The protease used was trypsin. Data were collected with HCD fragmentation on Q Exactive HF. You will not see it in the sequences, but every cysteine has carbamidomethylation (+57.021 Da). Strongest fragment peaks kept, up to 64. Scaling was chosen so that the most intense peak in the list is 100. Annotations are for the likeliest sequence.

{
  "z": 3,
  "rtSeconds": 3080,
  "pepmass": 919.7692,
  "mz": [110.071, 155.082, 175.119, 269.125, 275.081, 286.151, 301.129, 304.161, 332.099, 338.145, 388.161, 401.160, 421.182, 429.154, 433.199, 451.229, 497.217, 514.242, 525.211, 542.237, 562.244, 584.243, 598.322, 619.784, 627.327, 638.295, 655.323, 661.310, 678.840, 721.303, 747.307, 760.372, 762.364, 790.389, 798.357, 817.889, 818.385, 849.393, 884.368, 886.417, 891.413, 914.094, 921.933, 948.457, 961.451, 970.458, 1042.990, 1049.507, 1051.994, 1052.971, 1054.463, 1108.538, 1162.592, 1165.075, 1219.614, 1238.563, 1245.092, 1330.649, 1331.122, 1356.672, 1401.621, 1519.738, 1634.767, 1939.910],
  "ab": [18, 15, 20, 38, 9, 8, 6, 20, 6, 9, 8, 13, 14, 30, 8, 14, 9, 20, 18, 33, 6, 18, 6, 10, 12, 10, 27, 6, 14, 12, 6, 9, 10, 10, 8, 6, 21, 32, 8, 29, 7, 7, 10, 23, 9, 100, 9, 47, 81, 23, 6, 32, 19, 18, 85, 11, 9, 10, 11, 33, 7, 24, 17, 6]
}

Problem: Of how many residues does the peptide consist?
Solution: The peptide has 24 residues.

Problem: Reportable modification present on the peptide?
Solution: The answer is no.

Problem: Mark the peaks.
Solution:
y17^2 970.458
y11 1219.614
y18^2 1051.994
y9 1049.507
b3 269.125
y12 1356.672
b5 542.237
y19^2 1108.538
y7 849.393
b4 429.154
y15^2 886.417
b6 655.323
y13 1519.738
y8 948.457
b7 818.385
a5 514.242
y2 304.161
y1 175.119
y10 1162.592
imm(H) 110.071
PAHDY internal 584.243
y20^2 1165.075
b5-17 525.211
y14 1634.767
b2 155.082
y12^2 678.840
PAHD internal 421.182
a4 401.160
PAHDYH internal 721.303
a6 627.327
b11 1238.563
a7 790.389
b6-17 638.295
y6 762.364
y16^2 921.933
b11^2 619.784
y21^2 1245.092
y17-18^2 961.451
y18-18^2 1042.990
NC internal 275.081
y13^2 760.372
y3 433.199
b14^2 798.357
y2-18 286.151
b12 1401.621
prec-17^3 914.094
y14^2 817.889
y4 562.244
y17 1939.910
YH internal 301.129
y5 661.310

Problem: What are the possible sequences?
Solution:
1. PGNCLIYPAHDYHGLTVSTVEEER (prob. 0.99)

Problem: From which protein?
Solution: Persulfide dioxygenase ETHE1, mitochondrial (ETHE1, Q3T094), residues 186 to 209.

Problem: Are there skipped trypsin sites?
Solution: Count: 0.

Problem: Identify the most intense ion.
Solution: The peak at m/z 970.458 belongs to y17^2, i.e. the last 17 residues (PAHDYHGLTVSTVEEER), charge 2+.